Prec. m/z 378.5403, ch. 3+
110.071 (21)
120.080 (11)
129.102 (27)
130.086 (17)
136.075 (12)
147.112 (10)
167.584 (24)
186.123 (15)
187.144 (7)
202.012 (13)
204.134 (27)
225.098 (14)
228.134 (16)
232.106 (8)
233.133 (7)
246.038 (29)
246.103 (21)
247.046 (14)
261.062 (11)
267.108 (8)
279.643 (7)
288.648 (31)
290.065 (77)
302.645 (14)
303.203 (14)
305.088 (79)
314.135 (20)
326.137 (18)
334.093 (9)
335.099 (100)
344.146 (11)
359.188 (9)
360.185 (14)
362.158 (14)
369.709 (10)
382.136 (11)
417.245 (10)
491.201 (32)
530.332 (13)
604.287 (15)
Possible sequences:
1) HSHEILNVGK (99%)
Mods: none; Formula: C49H80N16O15; Calculated mass: 1132.5989 Da; Precursor mass error: +0.1 ppm; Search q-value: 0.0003; Measured neutral mass: 1132.599 Da
Peak assignments:
110.071	H immonium
129.102	y1-H2O
130.086	y1-NH3
147.112	y1
186.123	y2-H2O
204.134	y2
225.098	b2
246.103	b4++
302.645	b5++
303.203	y3
344.146	b3-H2O
359.188	b6++
362.158	b3
417.245	y4
491.201	b4
530.332	y5
604.287	b5

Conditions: This one is from Arabidopsis thaliana. Recorded for this sample: material: leaf; extract: anti-GFP immunoprecipitate, on-bead tryptic digest. Protease for the digest: trypsin. Spectra were acquired on LTQ Orbitrap.